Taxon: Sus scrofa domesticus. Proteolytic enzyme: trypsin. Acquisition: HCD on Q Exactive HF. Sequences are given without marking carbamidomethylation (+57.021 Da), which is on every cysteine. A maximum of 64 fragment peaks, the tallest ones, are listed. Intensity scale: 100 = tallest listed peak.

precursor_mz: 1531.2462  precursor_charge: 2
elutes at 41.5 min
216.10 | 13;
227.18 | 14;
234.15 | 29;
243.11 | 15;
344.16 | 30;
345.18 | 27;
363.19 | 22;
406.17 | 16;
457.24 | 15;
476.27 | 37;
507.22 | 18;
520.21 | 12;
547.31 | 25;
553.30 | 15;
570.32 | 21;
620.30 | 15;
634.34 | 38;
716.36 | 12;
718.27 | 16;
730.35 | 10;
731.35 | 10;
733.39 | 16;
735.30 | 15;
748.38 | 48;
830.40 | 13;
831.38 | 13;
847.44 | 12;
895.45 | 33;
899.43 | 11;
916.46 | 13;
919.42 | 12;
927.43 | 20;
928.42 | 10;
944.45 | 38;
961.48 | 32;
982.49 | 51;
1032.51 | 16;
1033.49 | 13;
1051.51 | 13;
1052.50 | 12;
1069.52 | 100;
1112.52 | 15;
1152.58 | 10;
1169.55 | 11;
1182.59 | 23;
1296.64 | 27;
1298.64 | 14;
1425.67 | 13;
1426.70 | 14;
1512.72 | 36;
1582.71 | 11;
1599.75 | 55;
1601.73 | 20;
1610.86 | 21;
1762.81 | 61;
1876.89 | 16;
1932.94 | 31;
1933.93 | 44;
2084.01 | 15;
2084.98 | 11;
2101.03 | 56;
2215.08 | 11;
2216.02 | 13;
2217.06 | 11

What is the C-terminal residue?
K, that is, lysine.

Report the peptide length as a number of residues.
28 residues.

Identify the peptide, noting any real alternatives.
IITNQYNNPAGLYSSENISSFNSALESK (very high)

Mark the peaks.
{"y(2)": 234.15, "y(3)": 363.19, "y(4)": 476.27, "y(5)": 547.31, "y(6)": 634.34, "y(7)": 748.38, "y(8)": 895.45, "y(9)": 982.49, "y(10)": 1069.52, "y(11)": 1182.59, "y(12)": 1296.64, "y(13)": 1425.67, "y(14)": 1512.72, "y(15)": 1599.75, "y(16)": 1762.81, "y(18)": 1932.94, "y(20)": 2101.03, "y(21)": 2215.08, "b(2)": 227.18, "b(5)": 570.32, "b(6)": 733.39, "b(7)": 847.44, "b(8)": 961.48, "y(3)-18": 345.18, "y(7)-17": 731.35, "y(10)-18": 1051.51, "y(10)-17": 1052.50, "y(15)-17": 1582.71, "b(5)-17": 553.30, "b(6)-17": 716.36, "b(7)-17": 830.40, "b(8)-17": 944.45, "b(11)-17": 1169.55, "internal TN": 216.10, "internal NQ": 243.11, "internal TNQ": 344.16, "internal NQY": 406.17, "internal ITNQ": 457.24, "internal TNQY": 507.22, "internal NQYN": 520.21, "y(18) 13C": 1933.93}

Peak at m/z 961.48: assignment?
That's b(8) at m/z 961.48, in other words the first 8 residues (IITNQYNN), charge 1+.

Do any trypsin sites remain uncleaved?
No missed sites.